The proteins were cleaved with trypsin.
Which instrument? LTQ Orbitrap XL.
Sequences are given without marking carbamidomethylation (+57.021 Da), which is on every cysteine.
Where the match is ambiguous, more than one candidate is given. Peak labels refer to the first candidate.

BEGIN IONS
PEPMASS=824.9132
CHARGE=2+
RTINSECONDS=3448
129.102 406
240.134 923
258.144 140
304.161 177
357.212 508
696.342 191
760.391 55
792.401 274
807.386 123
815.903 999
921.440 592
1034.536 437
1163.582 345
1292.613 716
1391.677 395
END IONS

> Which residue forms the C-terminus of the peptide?
The residue is lysine (K).

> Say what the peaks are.
129.102  y1-H2O
240.134  b2-H2O
258.144  b2
357.212  b3
696.342  y11 2+
760.391  y12 2+
792.401  y6
815.903  precursor-H2O 2+
921.440  y7
1034.536  y8
1292.613  y10
1391.677  y11

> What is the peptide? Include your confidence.
EKVEEIETEQMRK
P(correct): 0.99

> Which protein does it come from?
Recombination-associated protein RdgC (rdgC, Q88M72), residues 86 to 98.

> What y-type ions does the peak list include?
y6, y7, y8, y10, y11 and y12.

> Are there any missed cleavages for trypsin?
Missed sites: 2, after K2 and R12.